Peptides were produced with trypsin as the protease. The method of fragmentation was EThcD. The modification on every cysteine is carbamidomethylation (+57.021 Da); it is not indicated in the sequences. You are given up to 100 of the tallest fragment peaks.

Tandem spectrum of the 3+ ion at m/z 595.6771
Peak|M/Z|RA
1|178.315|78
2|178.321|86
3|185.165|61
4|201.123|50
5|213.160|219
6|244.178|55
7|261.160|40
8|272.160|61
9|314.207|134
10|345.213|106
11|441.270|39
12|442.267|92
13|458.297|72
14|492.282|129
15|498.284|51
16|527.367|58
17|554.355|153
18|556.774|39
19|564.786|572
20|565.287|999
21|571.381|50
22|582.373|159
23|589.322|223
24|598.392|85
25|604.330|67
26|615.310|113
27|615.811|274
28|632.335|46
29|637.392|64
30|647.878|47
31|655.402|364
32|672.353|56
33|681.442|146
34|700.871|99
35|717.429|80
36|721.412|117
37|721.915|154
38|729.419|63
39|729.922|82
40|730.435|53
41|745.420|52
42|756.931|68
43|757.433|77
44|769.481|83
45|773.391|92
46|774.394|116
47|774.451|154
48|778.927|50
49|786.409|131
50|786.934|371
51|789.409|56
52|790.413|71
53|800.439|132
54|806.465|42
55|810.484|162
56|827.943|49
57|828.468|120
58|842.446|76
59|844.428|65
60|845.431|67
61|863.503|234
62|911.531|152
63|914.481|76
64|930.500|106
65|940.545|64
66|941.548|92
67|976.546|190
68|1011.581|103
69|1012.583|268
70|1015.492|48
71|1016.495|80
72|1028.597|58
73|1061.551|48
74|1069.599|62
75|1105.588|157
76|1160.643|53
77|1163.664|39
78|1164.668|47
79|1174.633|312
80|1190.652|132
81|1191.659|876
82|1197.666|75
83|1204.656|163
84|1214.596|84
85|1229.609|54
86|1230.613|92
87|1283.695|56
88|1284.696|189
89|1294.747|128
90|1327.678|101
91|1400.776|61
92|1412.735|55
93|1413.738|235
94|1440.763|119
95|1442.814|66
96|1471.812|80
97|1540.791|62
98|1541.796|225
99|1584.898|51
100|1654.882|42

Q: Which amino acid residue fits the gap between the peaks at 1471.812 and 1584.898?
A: Between the peaks lies a gap of 113.086, matching leucine or isoleucine (L/I), for which the residue mass is 113.084.

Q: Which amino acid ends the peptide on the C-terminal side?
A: K = lysine.

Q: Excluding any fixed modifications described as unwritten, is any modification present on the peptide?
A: No, there is none to report.

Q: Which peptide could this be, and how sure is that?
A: LVDFKPGTTEVVPALAK 99%

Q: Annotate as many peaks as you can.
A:
m/z 185.165: a2
m/z 201.123: y2-NH3
m/z 213.160: b2
m/z 314.207: y3-NH3
m/z 345.213: c3
m/z 492.282: c4
m/z 582.373: z6
m/z 598.392: y6
m/z 647.878: z13++
m/z 681.442: z7
m/z 717.429: c6
m/z 721.412: z14++
m/z 721.915: z14++ isotope
m/z 729.419: y14++
m/z 729.922: y14++ isotope
m/z 774.451: c7
m/z 778.927: z15++
m/z 786.934: y15++
m/z 810.484: z8
m/z 828.468: c16++
m/z 911.531: z9
m/z 976.546: c9
m/z 1012.583: z10
m/z 1028.597: y10
m/z 1069.599: z11
m/z 1105.588: c10
m/z 1164.668: y12-H2O
m/z 1204.656: c11
m/z 1294.747: z13
m/z 1400.776: c13
m/z 1471.812: c14
m/z 1584.898: c15
Another precursor seems to contribute: IVDLLTPGNANASEQLK, 3+, precursor 594.99. Ions: b4 441.270, b5 554.355, y5 604.330, b6 655.402, y7 789.409, y12 1229.609